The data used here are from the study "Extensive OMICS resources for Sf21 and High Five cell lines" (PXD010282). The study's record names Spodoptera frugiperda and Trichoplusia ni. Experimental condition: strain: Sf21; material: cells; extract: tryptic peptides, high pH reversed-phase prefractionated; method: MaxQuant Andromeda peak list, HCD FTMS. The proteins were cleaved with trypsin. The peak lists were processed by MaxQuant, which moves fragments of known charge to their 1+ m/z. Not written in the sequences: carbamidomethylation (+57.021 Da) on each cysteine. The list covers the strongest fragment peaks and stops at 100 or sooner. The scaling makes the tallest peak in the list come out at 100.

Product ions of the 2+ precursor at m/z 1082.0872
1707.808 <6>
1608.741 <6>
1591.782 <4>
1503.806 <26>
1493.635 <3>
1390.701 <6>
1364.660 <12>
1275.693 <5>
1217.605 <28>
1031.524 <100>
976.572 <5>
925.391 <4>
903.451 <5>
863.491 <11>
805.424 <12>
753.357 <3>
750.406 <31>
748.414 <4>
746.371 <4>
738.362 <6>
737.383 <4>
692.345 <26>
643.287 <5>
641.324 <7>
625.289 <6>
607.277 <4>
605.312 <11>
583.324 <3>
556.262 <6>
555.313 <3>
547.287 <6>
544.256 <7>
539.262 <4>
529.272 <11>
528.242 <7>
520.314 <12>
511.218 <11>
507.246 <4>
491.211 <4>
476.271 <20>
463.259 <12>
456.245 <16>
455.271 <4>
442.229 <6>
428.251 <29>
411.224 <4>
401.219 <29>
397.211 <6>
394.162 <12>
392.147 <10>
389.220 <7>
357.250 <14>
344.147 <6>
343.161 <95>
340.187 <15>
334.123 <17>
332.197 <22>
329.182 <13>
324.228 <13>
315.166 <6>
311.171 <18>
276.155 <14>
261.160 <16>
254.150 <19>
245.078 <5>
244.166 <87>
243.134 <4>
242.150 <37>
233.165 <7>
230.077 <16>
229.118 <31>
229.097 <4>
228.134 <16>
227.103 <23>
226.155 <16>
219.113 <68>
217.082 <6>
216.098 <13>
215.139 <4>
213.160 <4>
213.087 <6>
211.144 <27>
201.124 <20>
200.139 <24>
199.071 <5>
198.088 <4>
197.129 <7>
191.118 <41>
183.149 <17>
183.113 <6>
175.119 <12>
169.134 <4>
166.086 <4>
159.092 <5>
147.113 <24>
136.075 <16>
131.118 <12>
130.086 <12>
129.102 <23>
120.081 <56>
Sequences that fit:
* AFLQSILDNNALITEYLPK, 0.99
Modified residues: none; Chemical formula: C100H159N23O30; Monoisotopic mass: 2162.1623 Da; Precursor mass error: -1.1 ppm; Share of listed intensity explained: 43%; Bond coverage: 12 of 18; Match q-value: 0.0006; Protein: Uncharacterized protein LOC118279006 (LOC118279006, A0A9R0F3W3); Species: Spodoptera frugiperda
Annotated peaks: 343.161 is int(LDN); 244.166 is y2; 219.113 is b2; 120.081 is imm. F; 191.118 is a2; 750.406 is y6; 1503.806 is y13; 147.113 is y1; 129.102 is y1-H2O; 332.197 is b3; 311.171 is int(LQS-H2O); 136.075 is imm. Y; 226.155 is y2-H2O; 456.245 is int(ILDN); 357.250 is y3; 329.182 is int(LQS); 520.314 is y4; 394.162 is int(TEY); 130.086 is y1-NH3; 863.491 is y7; 529.272 is b5-H2O; 389.220 is int(FLQ); 547.287 is b5; 1275.693 is y11; 976.572 is y8; 507.246 is int(ITEY)